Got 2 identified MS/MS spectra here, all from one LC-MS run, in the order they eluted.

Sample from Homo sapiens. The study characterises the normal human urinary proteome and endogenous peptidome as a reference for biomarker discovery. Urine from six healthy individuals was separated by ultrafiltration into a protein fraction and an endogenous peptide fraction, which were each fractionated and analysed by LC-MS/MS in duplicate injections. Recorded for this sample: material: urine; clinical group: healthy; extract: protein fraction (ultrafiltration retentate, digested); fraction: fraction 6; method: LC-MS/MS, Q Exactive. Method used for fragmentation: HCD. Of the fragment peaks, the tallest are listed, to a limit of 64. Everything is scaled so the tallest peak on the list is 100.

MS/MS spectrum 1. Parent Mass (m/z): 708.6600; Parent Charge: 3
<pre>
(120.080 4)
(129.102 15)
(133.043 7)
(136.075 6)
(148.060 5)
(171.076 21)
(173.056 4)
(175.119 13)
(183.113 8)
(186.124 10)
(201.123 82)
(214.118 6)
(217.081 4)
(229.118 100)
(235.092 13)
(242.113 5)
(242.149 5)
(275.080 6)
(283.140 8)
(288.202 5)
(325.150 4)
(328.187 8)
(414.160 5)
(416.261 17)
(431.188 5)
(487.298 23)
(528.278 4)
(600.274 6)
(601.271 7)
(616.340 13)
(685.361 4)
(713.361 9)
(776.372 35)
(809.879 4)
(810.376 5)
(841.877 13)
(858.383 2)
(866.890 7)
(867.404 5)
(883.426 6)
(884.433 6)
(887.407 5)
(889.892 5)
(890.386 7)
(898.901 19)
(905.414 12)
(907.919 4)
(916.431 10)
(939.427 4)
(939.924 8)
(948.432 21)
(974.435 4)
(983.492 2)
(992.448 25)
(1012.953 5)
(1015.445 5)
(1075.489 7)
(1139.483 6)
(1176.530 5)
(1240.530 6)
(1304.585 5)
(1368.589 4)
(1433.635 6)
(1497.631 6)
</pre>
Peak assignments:
m/z 175.119: y1+ +R
m/z 288.202: y2+ +L
m/z 416.261: y4+ +GA
m/z 487.298: y5+ +A
m/z 616.340: y6+ +E
m/z 776.372: y7+ +C(cam)
m/z 905.414: y8+ +E
m/z 992.448: y9+ +S
m/z 1139.483: y10+ +M(ox)
m/z 1240.530: y11+ +T
m/z 1368.589: y12+ +Q
m/z 1497.631: y13+ +E
m/z 841.877: y15++ +GK
m/z 898.901: y16++ +N
m/z 948.432: y17++ +V
m/z 1012.953: y18++ +E
m/z 229.118: b2+ +VE
m/z 328.187: b3+ +V
m/z 887.407: y8-H2O+
m/z 974.435: y9-H2O+
m/z 1075.489: y10-CH4SO+
m/z 1176.530: y11-CH4SO+
m/z 1304.585: y12-CH4SO+
m/z 1433.635: y13-CH4SO+
m/z 809.879: y15-CH4SO++
m/z 889.892: y16-H2O++
m/z 890.386: y16-NH3++
m/z 916.431: y17-CH4SO++
m/z 939.427: y17-H2O++
m/z 939.924: y17-NH3++
m/z 201.123: a2+
m/z 186.124: internal-GK
m/z 214.118: internal-VN
m/z 217.081: internal-SE
m/z 242.149: internal-GAL
m/z 133.043: C(cam) immonium
m/z 810.376: y15-CH4SO++ iso1
Candidates, best first:
1. VEVNGKEQTM(ox)SEC(cam)EAGALR (confidence 0.99)
Matched intensity: 75%

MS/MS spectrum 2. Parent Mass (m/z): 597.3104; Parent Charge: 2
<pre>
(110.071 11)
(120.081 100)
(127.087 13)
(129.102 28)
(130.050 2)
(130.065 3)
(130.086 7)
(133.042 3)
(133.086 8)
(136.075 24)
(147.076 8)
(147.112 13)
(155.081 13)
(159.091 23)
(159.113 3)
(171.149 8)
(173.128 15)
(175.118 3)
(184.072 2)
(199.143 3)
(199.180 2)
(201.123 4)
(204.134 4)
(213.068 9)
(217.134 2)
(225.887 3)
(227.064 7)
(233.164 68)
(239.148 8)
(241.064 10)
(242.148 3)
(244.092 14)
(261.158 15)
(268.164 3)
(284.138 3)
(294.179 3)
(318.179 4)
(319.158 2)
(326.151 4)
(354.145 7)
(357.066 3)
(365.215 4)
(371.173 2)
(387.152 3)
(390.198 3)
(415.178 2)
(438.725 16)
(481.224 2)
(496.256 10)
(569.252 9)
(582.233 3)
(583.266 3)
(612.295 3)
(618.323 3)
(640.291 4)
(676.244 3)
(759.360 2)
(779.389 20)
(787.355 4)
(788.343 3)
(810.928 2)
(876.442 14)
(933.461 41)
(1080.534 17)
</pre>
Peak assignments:
m/z 147.112: y1+ +K
m/z 294.179: y2+ +F
m/z 365.215: y3+ +A
m/z 496.256: y4+ +M
m/z 779.389: y6+ +PW
m/z 390.198: y6++
m/z 876.442: y7+ +P
m/z 438.725: y7++
m/z 933.461: y8+ +G
m/z 1080.534: y9+ +F
m/z 261.158: b2+ +IF
m/z 318.179: b3+ +G
m/z 129.102: y1-H2O+
m/z 130.086: y1-NH3+
m/z 233.164: a2+
m/z 127.087: internal-GP-CO
m/z 155.081: internal-GP
m/z 284.138: internal-PW
m/z 415.178: internal-PWM
m/z 583.266: internal-PPWMA
m/z 120.081: F immonium
m/z 159.091: W immonium
Candidates, best first:
1. IFGPPWMAFK (confidence 0.99)
Matched intensity: 65%